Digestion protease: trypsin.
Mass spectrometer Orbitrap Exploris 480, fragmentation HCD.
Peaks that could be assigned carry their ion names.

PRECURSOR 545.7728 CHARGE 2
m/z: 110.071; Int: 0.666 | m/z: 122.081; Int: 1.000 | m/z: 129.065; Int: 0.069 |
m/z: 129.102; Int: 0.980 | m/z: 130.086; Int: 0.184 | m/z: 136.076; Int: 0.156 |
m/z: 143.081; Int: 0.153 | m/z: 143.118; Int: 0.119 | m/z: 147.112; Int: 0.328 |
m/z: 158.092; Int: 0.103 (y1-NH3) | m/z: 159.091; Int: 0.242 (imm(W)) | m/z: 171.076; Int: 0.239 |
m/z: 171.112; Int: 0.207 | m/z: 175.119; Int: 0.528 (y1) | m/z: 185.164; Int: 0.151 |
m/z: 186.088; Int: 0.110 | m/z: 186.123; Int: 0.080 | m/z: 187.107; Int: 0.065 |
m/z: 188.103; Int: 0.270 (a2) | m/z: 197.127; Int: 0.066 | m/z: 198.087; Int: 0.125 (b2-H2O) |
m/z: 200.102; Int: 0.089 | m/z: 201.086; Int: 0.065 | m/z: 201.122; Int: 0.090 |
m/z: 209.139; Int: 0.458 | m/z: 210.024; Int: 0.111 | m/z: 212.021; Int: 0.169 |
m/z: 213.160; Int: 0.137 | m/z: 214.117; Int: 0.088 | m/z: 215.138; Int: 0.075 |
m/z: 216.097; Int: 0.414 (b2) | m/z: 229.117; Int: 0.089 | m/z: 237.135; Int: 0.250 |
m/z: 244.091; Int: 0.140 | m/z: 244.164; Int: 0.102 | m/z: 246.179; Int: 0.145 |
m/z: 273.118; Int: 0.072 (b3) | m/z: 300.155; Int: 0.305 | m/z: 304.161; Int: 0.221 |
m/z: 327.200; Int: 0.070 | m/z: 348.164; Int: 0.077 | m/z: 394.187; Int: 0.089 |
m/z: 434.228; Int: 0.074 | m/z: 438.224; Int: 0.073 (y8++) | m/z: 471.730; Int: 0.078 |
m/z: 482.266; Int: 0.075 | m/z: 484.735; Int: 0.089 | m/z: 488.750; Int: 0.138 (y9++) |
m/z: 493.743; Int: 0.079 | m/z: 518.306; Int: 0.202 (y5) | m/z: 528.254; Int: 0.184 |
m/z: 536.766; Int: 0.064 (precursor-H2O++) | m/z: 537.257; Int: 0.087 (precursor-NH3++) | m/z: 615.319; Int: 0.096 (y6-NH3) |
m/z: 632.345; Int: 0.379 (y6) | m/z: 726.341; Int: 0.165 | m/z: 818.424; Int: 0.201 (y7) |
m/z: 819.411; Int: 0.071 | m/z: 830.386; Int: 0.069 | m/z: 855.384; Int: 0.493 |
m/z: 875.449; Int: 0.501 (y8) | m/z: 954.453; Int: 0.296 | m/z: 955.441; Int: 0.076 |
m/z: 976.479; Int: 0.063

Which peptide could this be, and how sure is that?
1. NTGWNGTGKR (0.99)